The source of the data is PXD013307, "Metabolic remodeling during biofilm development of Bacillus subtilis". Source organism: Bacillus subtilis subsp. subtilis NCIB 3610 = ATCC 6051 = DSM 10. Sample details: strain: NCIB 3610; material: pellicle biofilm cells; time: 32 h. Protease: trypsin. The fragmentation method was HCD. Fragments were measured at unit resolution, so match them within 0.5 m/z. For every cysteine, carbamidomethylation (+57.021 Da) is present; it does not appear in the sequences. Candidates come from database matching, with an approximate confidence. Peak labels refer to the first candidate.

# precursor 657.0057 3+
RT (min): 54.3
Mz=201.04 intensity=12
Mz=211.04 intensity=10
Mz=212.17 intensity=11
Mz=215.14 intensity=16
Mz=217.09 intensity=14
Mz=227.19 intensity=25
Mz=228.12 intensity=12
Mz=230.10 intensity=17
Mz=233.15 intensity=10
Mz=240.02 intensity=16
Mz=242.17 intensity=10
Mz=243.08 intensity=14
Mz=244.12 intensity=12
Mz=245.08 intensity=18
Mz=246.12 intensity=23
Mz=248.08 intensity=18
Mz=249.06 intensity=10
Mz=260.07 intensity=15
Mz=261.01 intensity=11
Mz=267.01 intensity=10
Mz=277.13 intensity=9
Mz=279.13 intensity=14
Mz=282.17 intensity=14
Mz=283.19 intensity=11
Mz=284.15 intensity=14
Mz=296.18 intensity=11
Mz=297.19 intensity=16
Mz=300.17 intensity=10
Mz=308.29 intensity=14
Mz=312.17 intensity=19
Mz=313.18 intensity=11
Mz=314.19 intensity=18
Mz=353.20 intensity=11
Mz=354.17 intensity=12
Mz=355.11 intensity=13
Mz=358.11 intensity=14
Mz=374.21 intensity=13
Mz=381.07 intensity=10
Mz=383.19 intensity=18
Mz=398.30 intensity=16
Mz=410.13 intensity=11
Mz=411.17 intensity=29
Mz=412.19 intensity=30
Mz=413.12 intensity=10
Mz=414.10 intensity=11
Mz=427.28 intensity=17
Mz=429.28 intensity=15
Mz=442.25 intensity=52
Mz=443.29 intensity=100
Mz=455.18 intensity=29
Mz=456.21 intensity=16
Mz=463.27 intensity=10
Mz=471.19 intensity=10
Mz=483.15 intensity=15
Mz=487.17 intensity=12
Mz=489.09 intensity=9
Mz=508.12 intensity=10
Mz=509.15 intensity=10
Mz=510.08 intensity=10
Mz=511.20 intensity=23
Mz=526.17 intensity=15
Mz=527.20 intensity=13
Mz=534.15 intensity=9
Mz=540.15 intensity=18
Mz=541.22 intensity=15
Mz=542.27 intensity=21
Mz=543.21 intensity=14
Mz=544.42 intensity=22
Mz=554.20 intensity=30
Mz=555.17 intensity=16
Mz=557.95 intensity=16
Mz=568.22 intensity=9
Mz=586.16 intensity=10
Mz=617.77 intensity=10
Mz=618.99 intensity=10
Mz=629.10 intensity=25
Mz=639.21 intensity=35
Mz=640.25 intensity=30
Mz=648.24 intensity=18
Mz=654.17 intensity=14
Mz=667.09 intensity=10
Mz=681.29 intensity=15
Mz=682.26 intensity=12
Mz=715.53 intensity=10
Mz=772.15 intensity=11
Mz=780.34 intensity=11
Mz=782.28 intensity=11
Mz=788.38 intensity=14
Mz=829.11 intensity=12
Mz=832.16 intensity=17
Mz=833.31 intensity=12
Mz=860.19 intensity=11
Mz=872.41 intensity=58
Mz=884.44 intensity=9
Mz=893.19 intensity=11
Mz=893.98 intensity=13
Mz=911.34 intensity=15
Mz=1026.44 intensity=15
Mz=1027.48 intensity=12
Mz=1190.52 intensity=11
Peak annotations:
ion	m/z
y2 +TK	248.08
y3 +Y	411.17
y4 +E	540.15
y5 +N	654.17
y6 +Q	782.28
y7 +E	911.34
y8 +D	1026.44
y14 2+	872.41
b2 +IL	227.19
b6	681.29
b12 2+	715.53
a3	296.18
b7 or b13 2+	780.34
y8 13C	1027.48
First choice: ILPPLFVYDEQNEYTK, 99%
Modifications: none | Molecular formula: C93H137N19O28 | Theoretical neutral mass: 1967.9880 Da | Error: +3.7 ppm | Matched intensity: 16% | Bonds covered: 9 of 15 | Protein's organism: Bacillus subtilis | Precursor neutral mass: 1967.995 Da